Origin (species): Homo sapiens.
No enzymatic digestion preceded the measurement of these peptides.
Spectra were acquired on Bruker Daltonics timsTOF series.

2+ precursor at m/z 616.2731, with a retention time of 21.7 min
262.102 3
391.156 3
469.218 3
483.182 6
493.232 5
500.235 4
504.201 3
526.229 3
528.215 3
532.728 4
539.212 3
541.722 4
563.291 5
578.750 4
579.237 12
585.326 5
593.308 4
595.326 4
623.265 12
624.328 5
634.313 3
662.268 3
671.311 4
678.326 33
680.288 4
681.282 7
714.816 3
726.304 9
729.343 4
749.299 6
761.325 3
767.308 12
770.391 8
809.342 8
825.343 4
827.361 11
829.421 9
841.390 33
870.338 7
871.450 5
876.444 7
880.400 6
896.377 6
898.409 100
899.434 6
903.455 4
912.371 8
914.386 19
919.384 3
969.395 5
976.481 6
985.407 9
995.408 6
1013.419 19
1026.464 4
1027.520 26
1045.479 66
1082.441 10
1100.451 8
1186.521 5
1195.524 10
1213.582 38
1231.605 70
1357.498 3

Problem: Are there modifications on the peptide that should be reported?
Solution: No, nothing to report.

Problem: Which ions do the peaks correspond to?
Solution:
ion	m/z
b4	391.156
int FGYD	483.182
b10-18(2+)	541.722
y10-18(2+)	578.750
y6	678.326
y7	841.390
y8-18	880.400
y8	898.409
b8	912.371
b9-18	995.408
b9	1013.419
y9	1045.479
b10-18	1082.441
b10	1100.451

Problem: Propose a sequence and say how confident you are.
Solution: {"GEFGYDKDTSL": "99%"}

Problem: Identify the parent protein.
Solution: Death-associated protein kinase 1 (DAPK1, P53355), residues 900 to 910.